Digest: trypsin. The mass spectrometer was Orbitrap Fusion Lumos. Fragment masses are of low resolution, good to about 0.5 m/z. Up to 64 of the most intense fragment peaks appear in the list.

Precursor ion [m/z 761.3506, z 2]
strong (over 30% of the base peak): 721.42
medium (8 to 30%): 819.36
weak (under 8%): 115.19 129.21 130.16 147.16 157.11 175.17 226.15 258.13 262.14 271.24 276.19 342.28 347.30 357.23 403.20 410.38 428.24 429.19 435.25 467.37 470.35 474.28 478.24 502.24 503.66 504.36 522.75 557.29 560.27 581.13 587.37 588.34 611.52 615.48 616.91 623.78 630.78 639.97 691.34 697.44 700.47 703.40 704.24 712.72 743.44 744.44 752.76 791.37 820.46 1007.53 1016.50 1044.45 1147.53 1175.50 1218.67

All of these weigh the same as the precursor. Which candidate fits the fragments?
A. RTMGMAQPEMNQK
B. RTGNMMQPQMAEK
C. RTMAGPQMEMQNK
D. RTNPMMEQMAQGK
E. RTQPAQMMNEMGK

B, namely RTGNMMQPQMAEK. Tally of matched b and y ions: 3 for A, 16 for B, 3 for C, 5 for D and 2 for E.

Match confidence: 0.99
Assignments: 147.16 [y1], 276.19 [y2], 347.30 [y3], 478.24 [y4], 522.75 [b9²⁺], 691.34 [b6], 703.40 [y6], 704.24 [y6 isotope], 791.37 [a7], 819.36 [b7], 820.46 [b7 isotope], 1044.45 [b9], 1175.50 [b10]